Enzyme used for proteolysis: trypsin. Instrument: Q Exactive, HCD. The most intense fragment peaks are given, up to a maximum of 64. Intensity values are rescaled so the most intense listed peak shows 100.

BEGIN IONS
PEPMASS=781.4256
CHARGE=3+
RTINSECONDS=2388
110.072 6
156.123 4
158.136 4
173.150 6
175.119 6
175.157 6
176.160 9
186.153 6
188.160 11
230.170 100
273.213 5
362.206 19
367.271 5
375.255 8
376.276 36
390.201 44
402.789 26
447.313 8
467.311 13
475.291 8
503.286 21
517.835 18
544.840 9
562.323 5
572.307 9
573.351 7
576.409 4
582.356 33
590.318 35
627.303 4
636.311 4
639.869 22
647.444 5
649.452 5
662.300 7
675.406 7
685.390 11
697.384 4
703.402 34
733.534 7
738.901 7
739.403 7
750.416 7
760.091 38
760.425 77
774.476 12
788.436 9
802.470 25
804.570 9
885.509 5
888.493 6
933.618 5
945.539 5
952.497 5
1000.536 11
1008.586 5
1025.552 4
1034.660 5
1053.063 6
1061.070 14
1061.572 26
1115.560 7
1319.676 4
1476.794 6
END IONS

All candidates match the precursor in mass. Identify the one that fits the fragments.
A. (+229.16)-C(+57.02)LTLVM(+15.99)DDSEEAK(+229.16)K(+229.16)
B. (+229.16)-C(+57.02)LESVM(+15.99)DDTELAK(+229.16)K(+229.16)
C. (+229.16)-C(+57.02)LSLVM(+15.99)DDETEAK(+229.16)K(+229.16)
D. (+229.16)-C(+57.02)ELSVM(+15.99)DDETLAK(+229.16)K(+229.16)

(+229.16)-C(+57.02)LSLVM(+15.99)DDETEAK(+229.16)K(+229.16), listed as C.

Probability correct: 0.99
Peak labels:
230.17	tag ion
362.21	a1
367.27	y2 2+
376.28	y1
390.20	b1
402.79	y3 2+
467.31	y4 2+
475.29	a2
503.29	b2
517.84	y5 2+
562.32	a3
572.31	b3-H2O
573.35	y6-H2O 2+
582.36	y6 2+
590.32	b3
639.87	y7 2+
675.41	a4
685.39	b4-H2O
697.38	y8 2+
703.40	b4
733.53	y2
760.09	parent-CH4SO 3+
760.43	parent-CH4SO 3+ isotope
774.48	a5
802.47	b5
804.57	y3
885.51	b6-CH4SO
933.62	y4
1000.54	b7-CH4SO
1034.66	y5
1115.56	b8-CH4SO
1476.79	y9-CH4SO